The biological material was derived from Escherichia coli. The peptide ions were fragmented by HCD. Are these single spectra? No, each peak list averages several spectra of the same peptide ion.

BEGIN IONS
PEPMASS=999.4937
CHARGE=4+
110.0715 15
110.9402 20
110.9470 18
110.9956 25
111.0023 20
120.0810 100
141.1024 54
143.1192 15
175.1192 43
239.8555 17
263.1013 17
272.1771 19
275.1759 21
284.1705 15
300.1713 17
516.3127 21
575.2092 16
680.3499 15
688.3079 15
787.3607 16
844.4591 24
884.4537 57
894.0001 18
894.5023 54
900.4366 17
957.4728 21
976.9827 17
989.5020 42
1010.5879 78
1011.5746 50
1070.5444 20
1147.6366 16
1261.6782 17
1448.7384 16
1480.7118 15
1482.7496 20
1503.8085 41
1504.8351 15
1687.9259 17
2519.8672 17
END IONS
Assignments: 120.08: immonium F, 1010.59: y10, 1011.57: y10 M+1, 1503.81: y14, 844.46: y16(2+), 957.47: b9, 1070.54: b10, 272.18: a2, 894.00: y17(2+), 900.44: b8, 300.17: b2, 1261.68: y12, 263.10: int FD, 1687.93: y16, 787.36: b7, 1147.64: y11, 110.07: immonium H, 284.17: y2, 1504.84: y14 M+1
Assignment: LWGDTDVIGLFDAETDMN(deam)DVVAILENHPLLGAGFAHK
ID confidence: 90%
Cleavages seen: 12 of 36
Taxon: Escherichia coli
Order not shown by the fragments: L1-W2, G3-V7, F11-V20, A22-I23, L24-E25, P28-A35, H36-K37